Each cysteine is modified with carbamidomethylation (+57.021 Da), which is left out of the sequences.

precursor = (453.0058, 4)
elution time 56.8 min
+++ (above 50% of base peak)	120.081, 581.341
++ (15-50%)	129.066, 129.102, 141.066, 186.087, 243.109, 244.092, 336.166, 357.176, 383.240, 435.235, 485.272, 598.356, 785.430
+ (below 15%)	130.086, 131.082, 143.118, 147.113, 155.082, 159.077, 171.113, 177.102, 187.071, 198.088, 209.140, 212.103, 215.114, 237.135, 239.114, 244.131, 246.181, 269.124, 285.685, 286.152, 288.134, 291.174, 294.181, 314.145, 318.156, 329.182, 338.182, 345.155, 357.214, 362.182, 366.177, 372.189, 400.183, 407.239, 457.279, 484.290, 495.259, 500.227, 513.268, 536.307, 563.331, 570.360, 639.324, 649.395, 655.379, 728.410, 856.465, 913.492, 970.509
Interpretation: IKDAGIIGAGGAGFPTHVK, 0.99
PTMs: none
Theoretical neutral mass: 1807.9945 Da
Error: -0.2 ppm
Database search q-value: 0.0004
Precursor neutral mass: 1807.994 Da
Residues whose order the peaks leave open: I1-D3, A4-G5, I7-A9
Peak annotations: 147.113: y1 | 246.181: y2 | 383.240: y3 | 484.290: y4 | 581.341: y5 | 291.174: y5++ | 728.410: y6 | 785.430: y7 | 856.465: y8 | 913.492: y9 | 970.509: y10 | 357.214: b3 | 485.272: b5 | 598.356: b6 | 129.102: y1-H2O | 130.086: y1-NH3 | 563.331: y5-H2O | 457.279: a5 | 570.360: a6 | 129.066: internal-AG | 143.118: internal-GI-CO | 159.077: internal-DA-CO | 171.113: internal-GI | 186.087: internal-GAG | 187.071: internal-DA | 209.140: internal-HV-CO | 237.135: internal-HV | 239.114: internal-TH | 243.109: internal-GAGG | 244.092: internal-DAG | 244.131: internal-KD | 318.156: internal-PTH-H2O | 336.166: internal-PTH | 338.182: internal-THV | 357.176: internal-DAGI | 372.189: internal-KDAG | 435.235: internal-PTHV | 120.081: F immonium

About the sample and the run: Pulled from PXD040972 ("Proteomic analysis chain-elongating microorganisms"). The digesting enzyme was trypsin. Spectra were recorded on Q Exactive using HCD fragmentation.